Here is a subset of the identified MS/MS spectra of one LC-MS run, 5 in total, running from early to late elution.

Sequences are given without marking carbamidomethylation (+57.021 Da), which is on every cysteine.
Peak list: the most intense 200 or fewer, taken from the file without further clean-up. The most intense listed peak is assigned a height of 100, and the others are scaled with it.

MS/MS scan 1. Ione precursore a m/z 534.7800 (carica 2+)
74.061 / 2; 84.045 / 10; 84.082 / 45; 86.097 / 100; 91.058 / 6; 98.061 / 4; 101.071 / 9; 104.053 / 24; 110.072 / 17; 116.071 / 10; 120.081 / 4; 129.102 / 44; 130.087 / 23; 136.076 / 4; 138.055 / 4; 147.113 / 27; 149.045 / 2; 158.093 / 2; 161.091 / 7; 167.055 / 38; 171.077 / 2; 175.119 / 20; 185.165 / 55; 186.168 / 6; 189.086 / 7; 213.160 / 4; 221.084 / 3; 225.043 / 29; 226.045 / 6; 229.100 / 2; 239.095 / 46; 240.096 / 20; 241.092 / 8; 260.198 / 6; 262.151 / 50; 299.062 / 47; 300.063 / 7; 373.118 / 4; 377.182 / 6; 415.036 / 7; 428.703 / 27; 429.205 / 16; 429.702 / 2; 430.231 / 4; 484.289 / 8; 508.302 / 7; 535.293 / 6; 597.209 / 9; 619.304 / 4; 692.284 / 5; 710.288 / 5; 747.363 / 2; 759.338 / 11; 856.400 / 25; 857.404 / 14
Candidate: VLPCDHSLK
Confidence: firm
Alternatives: none
Modifications: only the fixed ones
Elemental formula: C46H77N13O14S
Intensity explained: 50%
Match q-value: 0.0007
Labelled peaks:
- 84.08: K-NH3 immonium
- 86.10: L/I immonium
- 110.07: H immonium
- 129.10: y1-H2O
- 130.09: y1-NH3
- 147.11: y1
- 185.17: a2
- 186.17: a2 isotope
- 213.16: b2
- 260.20: y2
- 373.12: PCD internal
- 428.70: y7++
- 429.21: y7++ isotope
- 484.29: y4
- 597.21: PCDHS internal
- 856.40: y7
- 857.40: y7 isotope

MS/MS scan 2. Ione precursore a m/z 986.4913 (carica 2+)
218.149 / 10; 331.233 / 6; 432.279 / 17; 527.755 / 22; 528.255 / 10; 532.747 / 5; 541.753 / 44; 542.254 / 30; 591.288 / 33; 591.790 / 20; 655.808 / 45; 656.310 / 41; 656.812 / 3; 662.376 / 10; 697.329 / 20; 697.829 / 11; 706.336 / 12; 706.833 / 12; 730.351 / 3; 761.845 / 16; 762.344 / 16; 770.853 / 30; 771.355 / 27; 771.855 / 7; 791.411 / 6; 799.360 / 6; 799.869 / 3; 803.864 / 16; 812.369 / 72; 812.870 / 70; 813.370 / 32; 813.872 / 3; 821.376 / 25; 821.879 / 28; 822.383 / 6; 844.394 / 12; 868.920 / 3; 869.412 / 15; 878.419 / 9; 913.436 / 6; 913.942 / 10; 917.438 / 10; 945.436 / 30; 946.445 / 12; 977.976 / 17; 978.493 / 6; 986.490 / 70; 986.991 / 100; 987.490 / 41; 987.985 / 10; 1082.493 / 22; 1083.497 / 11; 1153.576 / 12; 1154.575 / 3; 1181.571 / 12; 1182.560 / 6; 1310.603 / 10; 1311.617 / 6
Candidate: RESTGAGANTHVETETLAK
Confidence: firm
Alternatives: none
Modifications: none
Elemental formula: C80H134N26O32
Intensity explained: 93%
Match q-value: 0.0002
Labelled peaks:
- 218.15: y2
- 331.23: y3
- 432.28: y4
- 532.75: b11-H2O++
- 541.75: b11++
- 542.25: b11++ isotope
- 591.29: b12++
- 591.79: b12++ isotope
- 655.81: b13++
- 656.31: b13++ isotope
- 656.81: b13++ 2nd isotope
- 662.38: y6
- 697.33: b14-H2O++
- 697.83: b14-H2O++ isotope
- 706.34: b14++
- 706.83: b14++ isotope
- 730.35: b8
- 761.85: b15-H2O++
- 762.34: b15-NH3++
- 770.85: b15++
- 771.36: b15++ isotope
- 771.86: b15++ 2nd isotope
- 791.41: y7
- 812.37: b16-H2O++
- 812.87: b16-H2O++ isotope
- 813.37: b16-H2O++ 2nd isotope
- 813.87: b16-H2O++ 3rd isotope
- 821.38: b16++
- 821.88: b16++ isotope
- 822.38: b16++ 2nd isotope
- 844.39: b9
- 868.92: b17-H2O++
- 869.41: b17-NH3++
- 913.44: b18++
- 913.94: b18++ isotope
- 917.44: a10
- 945.44: b10
- 946.45: b10 isotope
- 977.98: p-NH3++
- 986.49: p++
- 986.99: p++ isotope
- 987.49: p++ 2nd isotope
- 987.99: p++ 3rd isotope
- 1082.49: b11
- 1083.50: b11 isotope
- 1153.58: a12
- 1154.58: a12 isotope
- 1181.57: b12
- 1310.60: b13
- 1311.62: b13 isotope

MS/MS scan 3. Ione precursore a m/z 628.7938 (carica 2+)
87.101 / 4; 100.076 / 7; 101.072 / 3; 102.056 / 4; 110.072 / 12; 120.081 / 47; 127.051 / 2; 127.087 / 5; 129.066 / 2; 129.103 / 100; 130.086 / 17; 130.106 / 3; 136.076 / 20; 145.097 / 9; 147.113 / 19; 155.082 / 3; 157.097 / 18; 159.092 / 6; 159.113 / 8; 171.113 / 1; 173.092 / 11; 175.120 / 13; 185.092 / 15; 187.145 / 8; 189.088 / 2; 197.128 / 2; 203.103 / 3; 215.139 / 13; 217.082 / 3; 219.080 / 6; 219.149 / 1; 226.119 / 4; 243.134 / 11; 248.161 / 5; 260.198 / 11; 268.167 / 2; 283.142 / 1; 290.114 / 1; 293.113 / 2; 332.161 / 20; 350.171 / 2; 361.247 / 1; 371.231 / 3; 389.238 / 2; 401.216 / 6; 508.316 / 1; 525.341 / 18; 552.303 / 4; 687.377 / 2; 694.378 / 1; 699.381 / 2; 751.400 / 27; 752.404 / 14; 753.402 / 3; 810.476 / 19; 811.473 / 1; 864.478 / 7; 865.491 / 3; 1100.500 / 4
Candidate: GVGNDDFYELK
Confidence: firm
Alternatives: none
Modifications: none
Elemental formula: C56H81N13O20
Intensity explained: 51%
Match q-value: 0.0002
Labelled peaks:
- 102.06: E immonium
- 120.08: F immonium
- 129.10: a2
- 130.09: y1-NH3
- 130.11: a2 isotope
- 136.08: Y immonium
- 147.11: y1
- 157.10: b2
- 215.14: EL-CO internal
- 243.13: EL internal
- 260.20: y2
- 293.11: YE internal
- 371.23: y3-H2O
- 389.24: y3
- 552.30: y4
- 1100.50: y9

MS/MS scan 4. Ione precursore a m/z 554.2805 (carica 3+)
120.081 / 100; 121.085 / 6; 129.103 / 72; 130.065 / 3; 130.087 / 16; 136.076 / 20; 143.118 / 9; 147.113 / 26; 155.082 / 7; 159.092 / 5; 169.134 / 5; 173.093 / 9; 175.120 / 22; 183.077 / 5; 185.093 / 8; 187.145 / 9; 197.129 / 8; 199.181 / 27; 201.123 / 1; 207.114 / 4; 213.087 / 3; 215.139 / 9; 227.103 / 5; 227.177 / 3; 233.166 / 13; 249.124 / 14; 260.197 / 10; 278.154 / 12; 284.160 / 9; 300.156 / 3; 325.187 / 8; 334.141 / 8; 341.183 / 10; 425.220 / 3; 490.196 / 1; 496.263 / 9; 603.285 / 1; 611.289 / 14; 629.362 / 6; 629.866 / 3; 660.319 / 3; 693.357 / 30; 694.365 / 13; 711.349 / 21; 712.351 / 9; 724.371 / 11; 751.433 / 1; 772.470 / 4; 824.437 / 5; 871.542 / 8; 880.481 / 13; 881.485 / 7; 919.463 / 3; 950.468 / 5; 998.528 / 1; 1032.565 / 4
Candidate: EAGIKPDPEIDAFMK
Confidence: firm
Alternatives: none
Modifications: none
Elemental formula: C74H117N17O24S
Intensity explained: 57%
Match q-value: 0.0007
Protein match: ABC transporter G family member 34 (ABCG34, Q7PC87)
Labelled peaks:
- 120.08: F immonium
- 121.09: F immonium isotope
- 129.10: y1-H2O
- 130.09: y1-NH3
- 147.11: y1
- 173.09: a2
- 183.08: b2-H2O
- 185.09: PD-CO internal
- 213.09: PD internal
- 227.10: PE internal
- 278.15: y2
- 300.16: IDA internal
- 334.14: DAF internal
- 341.18: KPD internal
- 425.22: y3
- 496.26: y4
- 611.29: y5
- 693.36: b7-H2O
- 694.37: b7-H2O isotope
- 724.37: y6
- 950.47: y8

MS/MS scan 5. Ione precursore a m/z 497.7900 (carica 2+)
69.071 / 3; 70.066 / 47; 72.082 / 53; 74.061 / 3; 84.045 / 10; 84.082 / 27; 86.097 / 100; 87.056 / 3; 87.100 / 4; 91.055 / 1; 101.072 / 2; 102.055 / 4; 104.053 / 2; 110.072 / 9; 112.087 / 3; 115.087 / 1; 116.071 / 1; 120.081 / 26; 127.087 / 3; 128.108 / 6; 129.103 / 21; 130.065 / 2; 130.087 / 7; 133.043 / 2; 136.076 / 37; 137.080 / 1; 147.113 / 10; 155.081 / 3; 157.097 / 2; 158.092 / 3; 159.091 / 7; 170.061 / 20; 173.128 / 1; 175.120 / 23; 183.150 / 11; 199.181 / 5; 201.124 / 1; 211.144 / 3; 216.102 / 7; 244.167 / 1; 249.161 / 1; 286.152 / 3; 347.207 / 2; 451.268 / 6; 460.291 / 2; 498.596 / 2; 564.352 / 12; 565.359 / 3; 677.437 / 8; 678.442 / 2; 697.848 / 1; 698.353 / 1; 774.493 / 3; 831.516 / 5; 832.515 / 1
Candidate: YGPLLYLR
Confidence: firm
Alternatives: none
Modifications: none
Elemental formula: C49H75N11O11
Intensity explained: 53%
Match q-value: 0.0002
Labelled peaks:
- 70.07: P immonium
- 86.10: L/I immonium
- 87.10: L/I immonium isotope
- 112.09: R-NH3 immonium
- 127.09: GP-CO internal
- 136.08: Y immonium
- 137.08: Y immonium isotope
- 155.08: GP internal
- 158.09: y1-NH3
- 175.12: y1
- 183.15: PL-CO internal
- 211.14: PL internal
- 451.27: y3
- 564.35: y4
- 565.36: y4 isotope
- 677.44: y5
- 678.44: y5 isotope
- 774.49: y6
- 831.52: y7
- 832.52: y7 isotope

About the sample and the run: Sample from Arabidopsis thaliana. Sample conditions: strain: Col-0; material: roots; treatment: naphthyl acetic acid; dose: 5 µM; time: 3 days after treatment (17 days growth); medium: 0.3x Murashige and Skoog, 1% sucrose, liquid; extract: anti-GFP co-immunoprecipitation of crosslinked microsomes. Protein digestion was performed with trypsin. Measurements were performed with Q Exactive as the instrument.